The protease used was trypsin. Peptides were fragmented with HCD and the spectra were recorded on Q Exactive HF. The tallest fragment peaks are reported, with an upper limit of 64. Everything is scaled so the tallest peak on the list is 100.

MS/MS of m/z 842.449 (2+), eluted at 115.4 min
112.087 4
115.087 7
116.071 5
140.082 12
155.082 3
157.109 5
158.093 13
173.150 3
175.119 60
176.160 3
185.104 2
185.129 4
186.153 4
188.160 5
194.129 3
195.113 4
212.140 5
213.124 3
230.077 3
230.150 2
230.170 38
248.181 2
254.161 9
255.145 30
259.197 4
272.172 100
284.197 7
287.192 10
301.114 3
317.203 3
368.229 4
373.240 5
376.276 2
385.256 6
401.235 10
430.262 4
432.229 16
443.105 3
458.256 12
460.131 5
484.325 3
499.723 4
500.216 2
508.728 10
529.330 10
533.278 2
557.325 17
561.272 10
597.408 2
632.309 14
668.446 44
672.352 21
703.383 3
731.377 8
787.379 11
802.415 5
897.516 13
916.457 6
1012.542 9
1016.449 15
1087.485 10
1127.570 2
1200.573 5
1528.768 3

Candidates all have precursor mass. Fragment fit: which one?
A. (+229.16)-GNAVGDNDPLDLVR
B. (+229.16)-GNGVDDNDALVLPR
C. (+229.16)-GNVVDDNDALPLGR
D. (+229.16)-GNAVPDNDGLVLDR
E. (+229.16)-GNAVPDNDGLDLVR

B, sequence (+229.16)-GNGVDDNDALVLPR. Matching b and y ions: 3 for A, 18 for B, 3 for C, 3 for D and 3 for E.

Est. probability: 0.99
Fragment assignments: 112.087 = R-NH3 immonium | 157.109 = y1-H2O | 158.093 = y1-NH3 | 175.119 = y1 | 185.129 = int(AL) | 230.077 = int(DN) | 230.170 = whole tag | 254.161 = y2-H2O | 255.145 = y2-NH3 | 259.197 = a1 | 272.172 = y2 | 284.197 = int(ALV) | 287.192 = b1 | 301.114 = int(NDA) | 368.229 = y3-NH3 | 373.240 = a2 | 385.256 = y3 | 401.235 = b2 | 430.262 = a3 | 458.256 = b3 | 460.131 = int(DDND) | 484.325 = y4 | 529.330 = a4 | 557.325 = b4 | 597.408 = y5 | 668.446 = y6 | 672.352 = b5 | 787.379 = b6 | 897.516 = y8 | 1012.542 = y9 | 1016.449 = b8 | 1087.485 = b9 | 1127.570 = y10 | 1200.573 = b10